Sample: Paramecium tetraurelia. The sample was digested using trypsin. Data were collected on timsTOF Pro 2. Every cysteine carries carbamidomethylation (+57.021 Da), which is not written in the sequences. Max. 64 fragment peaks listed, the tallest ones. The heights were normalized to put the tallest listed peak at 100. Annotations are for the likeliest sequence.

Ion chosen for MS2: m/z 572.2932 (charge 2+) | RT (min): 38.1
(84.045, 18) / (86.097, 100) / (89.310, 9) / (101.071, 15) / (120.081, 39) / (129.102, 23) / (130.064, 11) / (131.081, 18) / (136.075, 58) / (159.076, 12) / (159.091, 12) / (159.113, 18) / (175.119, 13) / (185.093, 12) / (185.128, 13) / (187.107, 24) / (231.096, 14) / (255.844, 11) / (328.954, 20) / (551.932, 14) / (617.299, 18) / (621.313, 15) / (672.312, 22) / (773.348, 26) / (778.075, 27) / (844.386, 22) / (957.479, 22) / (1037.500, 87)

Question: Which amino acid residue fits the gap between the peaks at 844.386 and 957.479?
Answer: The interval measures 113.093 and matches leucine or isoleucine (L/I), residue mass 113.084.

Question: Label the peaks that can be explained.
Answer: 175.119 is y1 +R; 672.312 is y5; 773.348 is y6 +T; 844.386 is y7 +A; 957.479 is y8 +L; 187.107 is b2 +SV; 159.113 is a2; 185.128 is internal LA; 86.097 is imm L/I; 136.075 is imm Y

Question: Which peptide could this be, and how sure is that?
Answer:
* SVLATYGNYR, probability 0.99

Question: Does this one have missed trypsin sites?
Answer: No missed sites.

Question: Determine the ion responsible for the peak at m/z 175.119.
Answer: The ion y1 gives the peak at m/z 175.119; it corresponds to the last residue (R), charge 1+.

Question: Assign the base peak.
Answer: The peak at m/z 86.097 is the ion imm L/I, which here means the immonium ion of leucine or isoleucine.